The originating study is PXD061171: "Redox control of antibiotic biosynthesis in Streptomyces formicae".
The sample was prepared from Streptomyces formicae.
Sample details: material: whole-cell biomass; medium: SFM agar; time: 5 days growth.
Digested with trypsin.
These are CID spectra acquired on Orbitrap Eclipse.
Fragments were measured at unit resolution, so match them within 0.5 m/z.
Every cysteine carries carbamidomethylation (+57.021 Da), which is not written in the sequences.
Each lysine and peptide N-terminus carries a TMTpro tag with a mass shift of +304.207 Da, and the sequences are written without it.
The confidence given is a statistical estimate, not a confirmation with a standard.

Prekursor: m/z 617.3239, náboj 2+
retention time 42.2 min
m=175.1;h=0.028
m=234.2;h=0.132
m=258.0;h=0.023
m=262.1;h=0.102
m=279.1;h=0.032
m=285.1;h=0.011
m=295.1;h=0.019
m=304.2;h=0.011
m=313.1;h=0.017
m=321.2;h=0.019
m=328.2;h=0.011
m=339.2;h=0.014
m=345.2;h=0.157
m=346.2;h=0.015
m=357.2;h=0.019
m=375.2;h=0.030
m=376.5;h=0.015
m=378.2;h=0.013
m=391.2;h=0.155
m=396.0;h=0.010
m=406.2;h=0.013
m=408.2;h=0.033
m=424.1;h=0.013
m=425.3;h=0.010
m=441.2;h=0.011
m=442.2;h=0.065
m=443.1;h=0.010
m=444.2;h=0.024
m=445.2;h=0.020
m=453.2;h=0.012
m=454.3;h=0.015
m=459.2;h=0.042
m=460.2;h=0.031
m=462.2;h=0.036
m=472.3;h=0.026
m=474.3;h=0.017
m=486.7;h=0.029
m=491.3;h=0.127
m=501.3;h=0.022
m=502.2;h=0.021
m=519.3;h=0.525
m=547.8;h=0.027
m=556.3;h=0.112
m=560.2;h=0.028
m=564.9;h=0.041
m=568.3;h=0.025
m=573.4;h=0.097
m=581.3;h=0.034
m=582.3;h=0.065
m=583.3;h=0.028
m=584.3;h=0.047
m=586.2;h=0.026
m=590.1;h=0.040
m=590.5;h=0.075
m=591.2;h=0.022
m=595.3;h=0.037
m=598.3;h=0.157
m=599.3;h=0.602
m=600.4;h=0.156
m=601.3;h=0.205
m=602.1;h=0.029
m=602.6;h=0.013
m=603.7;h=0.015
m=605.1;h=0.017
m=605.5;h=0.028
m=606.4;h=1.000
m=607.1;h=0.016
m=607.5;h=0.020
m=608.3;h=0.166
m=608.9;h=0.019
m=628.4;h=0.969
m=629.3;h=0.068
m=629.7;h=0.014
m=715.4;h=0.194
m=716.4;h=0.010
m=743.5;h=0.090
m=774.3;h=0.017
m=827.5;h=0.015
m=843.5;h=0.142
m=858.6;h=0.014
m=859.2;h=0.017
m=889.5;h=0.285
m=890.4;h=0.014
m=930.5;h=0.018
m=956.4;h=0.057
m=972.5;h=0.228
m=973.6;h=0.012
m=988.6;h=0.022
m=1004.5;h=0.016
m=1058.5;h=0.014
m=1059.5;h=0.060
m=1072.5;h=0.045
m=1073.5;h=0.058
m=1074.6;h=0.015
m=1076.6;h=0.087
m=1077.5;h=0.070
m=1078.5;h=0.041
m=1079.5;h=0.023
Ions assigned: y1 = 175.1 | y3 = 345.2 | y6 = 628.4 | y7 = 743.5 | b2 = 491.3 | b3 = 606.4 | b6 = 889.5 | b7 = 988.6 | b8 = 1059.5 | precursor-H2O++ = 608.3 | y6 isotope = 629.3 | b6 isotope = 890.4
Sequences that fit: {"ADDPADVAR": "99%"}
Mods: only the fixed ones
Molecular formula: C45[13C]7H85N13[15N]2O19
Mass error: +0.9 ppm
Bonds covered: 5 of 8
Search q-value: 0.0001
Protein: Winged helix DNA-binding domain-containing protein (KY5_0531, A0A291Q1F3)
Order not shown by the fragments: A1-D2, P4-D6